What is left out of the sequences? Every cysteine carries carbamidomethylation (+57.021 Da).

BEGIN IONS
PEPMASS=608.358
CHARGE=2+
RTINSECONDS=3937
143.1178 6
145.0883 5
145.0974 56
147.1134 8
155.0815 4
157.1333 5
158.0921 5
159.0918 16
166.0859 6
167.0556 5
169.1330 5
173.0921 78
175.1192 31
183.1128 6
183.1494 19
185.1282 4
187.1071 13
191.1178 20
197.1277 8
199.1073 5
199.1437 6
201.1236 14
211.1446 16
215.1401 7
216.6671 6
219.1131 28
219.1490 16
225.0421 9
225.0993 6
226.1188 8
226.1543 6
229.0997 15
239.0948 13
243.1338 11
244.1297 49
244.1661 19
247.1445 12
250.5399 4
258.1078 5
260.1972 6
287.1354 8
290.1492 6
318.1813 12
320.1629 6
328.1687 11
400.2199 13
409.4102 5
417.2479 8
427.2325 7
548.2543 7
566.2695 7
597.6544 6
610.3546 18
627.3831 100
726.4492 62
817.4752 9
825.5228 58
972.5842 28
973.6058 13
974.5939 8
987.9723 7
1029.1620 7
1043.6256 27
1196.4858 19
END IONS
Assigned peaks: 175.1192 [y1], 417.2479 [y3], 627.3831 [y5], 726.4492 [y6], 825.5228 [y7], 972.5842 [y8], 1043.6256 [y9], 173.0921 [b2], 244.1297 [b3], 158.0921 [y1-17], 287.1354 [y2-17], 400.2199 [y3-17], 610.3546 [y5-17], 155.0815 [b2-18], 226.1188 [b3-18], 145.0974 [a2], 169.1330 [internal-VP-28], 183.1494 [internal-PI-28], 191.1178 [internal-AF-28], 197.1277 [internal-VP], 199.1437 [internal-VV], 211.1446 [internal-PI], 215.1401 [internal-LE-28], 219.1131 [internal-AF], 219.1490 [internal-FV-28], 243.1338 [internal-LE], 247.1445 [internal-FV], 290.1492 [internal-AAF], 318.1813 [internal-AFV]
Call: TAAFVVPILER [99%]
Mods: none; Molecular formula: C57H94N14O15; Theoretical neutral mass: 1214.7023 Da; Share of listed intensity explained: 71%; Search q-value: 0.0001; Source protein: RNA helicase (MMYC01_207842, A0A175W0C0); Residues: 329-339; Species: Madurella mycetomatis; Order taken from the database: T1-A2, P7-I8, L9-E10

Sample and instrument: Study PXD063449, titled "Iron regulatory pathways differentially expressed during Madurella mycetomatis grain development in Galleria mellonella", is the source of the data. This sample is of Madurella mycetomatis origin. Experimental condition: strain: MM55; material: mycelia; treatment: iron limitation; time: 7 days; medium: iron-deplete yeast nitrogen base with glucose and glutamine, pH 6.5; extract: SDS lysate, FASP tryptic digest. The proteins were cleaved with trypsin. The mass spectrometer used was Q Exactive, with HCD as the fragmentation method.